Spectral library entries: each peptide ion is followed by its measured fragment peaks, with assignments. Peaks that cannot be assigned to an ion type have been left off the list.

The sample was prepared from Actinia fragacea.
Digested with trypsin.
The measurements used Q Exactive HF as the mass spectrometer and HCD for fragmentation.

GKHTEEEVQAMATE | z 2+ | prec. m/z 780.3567
101.072	237	immonium Q
102.055	82	immonium E
104.054	263	immonium M
110.072	128	immonium H
148.061	475	y1
186.124	99	b2
231.098	218	y2-H2O
249.109	999	y2
274.122	63	AMA internal
302.135	296	y3-H2O
304.132	70	MAT internal
320.144	145	y3
433.174	112	y4-H2O
451.184	79	y4
504.208	86	y5-H2O
519.747	281	b9²⁺
546.260	256	b10-H2O²⁺
546.755	111	b10-NH3²⁺
555.266	901	b10²⁺
611.777	80	b11-H2O²⁺
620.786	243	b11²⁺
633.251	61	y6-NH3
647.790	74	b12-NH3²⁺
656.299	136	b12²⁺
656.799	169	b12²⁺+i
682.311	96	b6
771.354	250	precursor-H2O²⁺
793.344	87	b7-H2O
892.410	121	b8-H2O
910.429	222	b8
1020.469	87	b9-H2O
1038.486	271	b9
1091.507	101	b10-H2O
1109.525	419	b10
1222.544	76	b11-H2O
1240.564	305	b11
1311.594	210	b12
Conf.: almost certain

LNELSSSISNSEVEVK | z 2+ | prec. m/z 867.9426
129.103	355	y1-H2O
130.087	80	y1-NH3
147.113	236	y1
200.140	73	a2
201.124	156	LS internal
211.108	134	b2-NH3
215.140	111	EL-CO internal
216.098	141	NE-CO internal
228.135	556	b2
229.119	119	EV internal
243.134	76	EL internal
244.093	223	NE internal
339.167	116	b3-H2O
340.151	145	b3-NH3
357.177	999	b3
357.213	113	y3-H2O
375.224	96	y3
444.210	65	NELS internal
445.190	62	SEVE internal
474.293	106	y4
494.260	81	y9-NH3²⁺
557.293	75	b5
690.365	69	y6
804.403	106	y7
891.443	486	y8
1004.524	176	y9
1091.552	242	y10
1178.591	449	y11
1247.614	90	y12-H2O
1265.622	822	y12
1378.696	130	y13
1379.705	136	y13+i
1507.753	86	y14
Conf.: almost certain

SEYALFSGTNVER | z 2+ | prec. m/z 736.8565
102.056	80	immonium E
120.081	229	immonium F
136.076	507	immonium Y
175.119	266	y1
189.087	141	a2
201.124	54	VE-CO internal
207.113	101	YA-CO internal
217.082	480	b2
229.119	70	VE internal
235.108	206	YA internal
304.162	46	y2
346.141	41	EYA-H2O internal
348.192	87	YAL internal
362.136	76	b3-H2O
364.151	63	EYA internal
380.145	454	b3
423.189	44	a4
433.172	116	b4-H2O
451.182	278	b4
517.272	41	y4
536.272	61	a5
546.255	60	b5-H2O
564.269	48	b5
618.319	37	y5
675.342	333	y6
744.367	55	y7-H2O
762.374	631	y7
891.431	51	y8-H2O
892.419	36	y8-NH3
909.442	999	y8
1022.526	523	y9
1093.563	273	y10
1256.622	121	y11
Conf.: almost certain

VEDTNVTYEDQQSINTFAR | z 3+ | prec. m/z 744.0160
101.072	350	immonium Q
102.056	231	immonium E
120.081	275	immonium F
136.076	567	immonium Y
175.119	256	y1
201.123	419	a2
229.119	338	b2
246.157	173	y2
315.167	138	TNV internal
331.126	144	DTN internal
344.146	86	b3
393.226	158	y3
430.193	86	DTNV internal
445.194	94	b4
459.743	89	y8-H2O²⁺
494.273	242	y4
509.186	94	TYED internal
523.773	85	y9-H2O²⁺
531.240	76	a5
541.226	126	b5-H2O
559.235	257	b5
591.287	92	y5-NH3
608.315	656	y5
641.277	87	b6-NH3
658.304	225	b6
721.399	370	y6
741.341	96	b7-H2O
791.403	96	y7-NH3
808.431	999	y7
918.473	78	y8-H2O
919.462	97	y8-NH3
936.489	470	y8
1047.521	130	y9-NH3
1064.548	144	y9
1162.541	82	y10-NH3
1179.572	202	y10
1308.608	110	y11
Conf.: almost certain

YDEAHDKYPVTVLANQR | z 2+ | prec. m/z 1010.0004
110.072	89	immonium H
136.076	20	immonium Y
175.120	65	y1
209.104	29	AH internal
253.094	72	HD internal
279.098	39	b2
303.179	19	y2
324.132	27	AHD internal
381.189	54	HDK internal
408.140	29	b3
452.228	37	AHDK internal
453.173	49	DEAH internal
488.259	60	y4
544.252	41	HDKY internal
588.242	134	a5
601.344	83	y5
616.236	145	b5
700.411	37	y6
702.384	28	y12²⁺
731.262	274	b6
770.916	209	y13²⁺
801.457	68	y7
806.435	94	y14²⁺
859.356	207	b7
862.449	29	y15-NH3²⁺
870.954	155	y15²⁺
900.529	41	y8
928.467	25	y16²⁺
980.550	31	y9-NH3
994.427	43	a8
997.579	999	y9
1000.994	67	precursor-H2O²⁺
1001.485	103	precursor-NH3²⁺
1004.410	227	b8-H2O
1022.422	275	b8
1160.642	464	y10
1218.550	24	b10
1288.738	313	y11
1319.603	24	b11
1403.765	266	y12
1418.652	51	b12
1531.747	28	b13
1540.830	40	y13
Conf.: almost certain

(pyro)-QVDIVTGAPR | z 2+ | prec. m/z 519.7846
101.071	39	immonium Q
175.119	140	y1
183.113	155	a2
211.108	115	b2
226.119	25	GAP internal
255.145	203	y2-NH3
258.145	63	VTG internal
272.172	142	y2
298.140	34	a3
326.135	202	b3
343.209	39	y3
400.231	363	y4
411.224	348	a4
439.219	173	b4
501.278	999	y5
582.336	55	y6-H2O
600.347	821	y6
713.428	38	y7
Conf.: almost certain